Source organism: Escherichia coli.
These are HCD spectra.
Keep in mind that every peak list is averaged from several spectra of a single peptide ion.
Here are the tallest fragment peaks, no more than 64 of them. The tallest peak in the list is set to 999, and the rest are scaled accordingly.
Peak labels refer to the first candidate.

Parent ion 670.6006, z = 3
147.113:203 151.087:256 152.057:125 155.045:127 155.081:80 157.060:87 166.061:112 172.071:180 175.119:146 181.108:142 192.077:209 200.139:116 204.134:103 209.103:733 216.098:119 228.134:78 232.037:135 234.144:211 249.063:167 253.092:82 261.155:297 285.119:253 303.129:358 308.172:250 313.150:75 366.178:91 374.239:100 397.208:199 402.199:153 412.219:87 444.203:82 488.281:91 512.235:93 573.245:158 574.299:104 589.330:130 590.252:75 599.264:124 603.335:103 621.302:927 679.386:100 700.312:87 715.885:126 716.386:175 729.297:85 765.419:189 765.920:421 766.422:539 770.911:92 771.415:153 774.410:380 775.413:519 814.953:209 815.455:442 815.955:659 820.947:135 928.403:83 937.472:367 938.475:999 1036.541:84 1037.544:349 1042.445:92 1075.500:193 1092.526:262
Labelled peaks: 147.113 y1, 155.045 b2-17, 172.071 b2, 234.144 y2, 397.208 y3, 512.235 y4, 590.252 y10^2, 599.264 y5, 700.312 y6, 729.297 y12^2, 928.403 y8, 1042.445 y9
Hits: {"GNTS(+79.97)LYDHNNNTSDYSK": "possible", "GNT(+79.97)SLYDHNNNTSDYSK": "unlikely", "GNTSLY(+79.97)DHNNNTSDYSK": "unlikely"}
Taxon: Escherichia coli